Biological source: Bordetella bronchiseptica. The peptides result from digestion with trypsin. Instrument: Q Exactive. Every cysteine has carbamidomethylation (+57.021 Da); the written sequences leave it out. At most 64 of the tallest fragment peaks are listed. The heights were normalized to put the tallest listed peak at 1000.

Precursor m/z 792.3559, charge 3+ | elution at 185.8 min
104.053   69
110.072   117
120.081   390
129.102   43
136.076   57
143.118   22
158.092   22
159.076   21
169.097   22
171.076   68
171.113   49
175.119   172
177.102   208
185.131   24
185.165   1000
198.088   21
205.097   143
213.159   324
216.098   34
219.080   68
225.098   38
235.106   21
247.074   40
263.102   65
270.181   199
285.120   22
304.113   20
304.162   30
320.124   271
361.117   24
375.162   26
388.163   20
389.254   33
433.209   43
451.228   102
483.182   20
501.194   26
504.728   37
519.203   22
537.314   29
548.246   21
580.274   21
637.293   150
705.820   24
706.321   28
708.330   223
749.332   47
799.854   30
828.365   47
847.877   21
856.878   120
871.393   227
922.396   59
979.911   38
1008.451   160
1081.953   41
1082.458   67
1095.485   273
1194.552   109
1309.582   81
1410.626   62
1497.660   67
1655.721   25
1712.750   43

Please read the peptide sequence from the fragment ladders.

With a charge of 3+, the precursor at m/z 792.3559 amounts to 2374.046 Da as a neutral molecule.

Reading from the C-terminal end, the y series starts at water plus a proton (19.018):
y1 175.119: +156.101 = R
y2 304.162: +129.043 = E
y3 451.228: +147.066 = F
y4 580.274: +129.046 = E
y5 637.293: +57.019 = G
y6 708.330: +71.037 = A
y7 871.393: +163.063 = Y
y8 1008.451: +137.058 = H
y9 1095.485: +87.034 = S
y10 1194.552: +99.067 = V
y11 1309.582: +115.030 = D
y12 1410.626: +101.044 = T
y13 1497.660: +87.034 = S
y15 1655.721: +158.061 = a gap (could be A + S, or G + T, in either order)
y16 1712.750: +57.029 = G
The last y ion falls 662.30 short of MH+, which corresponds to residues left unassigned

b fragments, read from the N-terminus, starting with one proton (1.007):
b2 213.159: +212.152 = a gap (could be L/I + V, in either order)
b3 270.181: +57.022 = G

Across the two ladders, b 270.181 to the complement of y 1712.750: 393.13 = residues left unassigned

From these steps alone: [212.152]G[393.13]G[158.061]STDVSHYAGEFER.

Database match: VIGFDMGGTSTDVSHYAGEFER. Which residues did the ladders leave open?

212.152 Da is VI, whose residues add up to 212.152.
393.13 Da is FDM, whose residues add up to 393.136.
158.061 Da is GT, whose residues add up to 158.069.
The peptide's calculated mass is 2374.054 Da.

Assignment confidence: 99%
Ions assigned: 104.053 [M immonium], 110.072 [H immonium], 120.081 [F immonium], 136.076 [Y immonium], 143.118 [IG-CO internal], 158.092 [y1-NH3], 159.076 [GT internal], 171.113 [IG internal], 175.119 [y1], 177.102 [GF-CO internal], 185.165 [a2], 198.088 [GGT-H2O internal], 205.097 [GF internal], 213.159 [b2], 216.098 [GGT internal], 219.080 [DM-CO internal], 225.098 [SH internal], 235.106 [YA internal], 247.074 [DM internal], 263.102 [FD internal], 270.181 [b3], 304.113 [STD internal], 304.162 [y2], 320.124 [GFD internal], 361.117 [DMGG internal], 388.163 [SHY internal], 433.209 [IGFD internal], 451.228 [y3], 504.728 [y8++], 548.246 [y9++], 580.274 [y4], 637.293 [y5], 705.820 [y12++], 706.321 [y12++ isotope], 708.330 [y6], 749.332 [y13++], 799.854 [y14++], 828.365 [y15++], 847.877 [y16-H2O++], 856.878 [y16++], 871.393 [y7], 922.396 [y17++], 979.911 [y18++], 1008.451 [y8], 1081.953 [y20++], 1082.458 [y20++ isotope], 1095.485 [y9], 1194.552 [y10], 1309.582 [y11], 1410.626 [y12], 1497.660 [y13], 1655.721 [y15], 1712.750 [y16]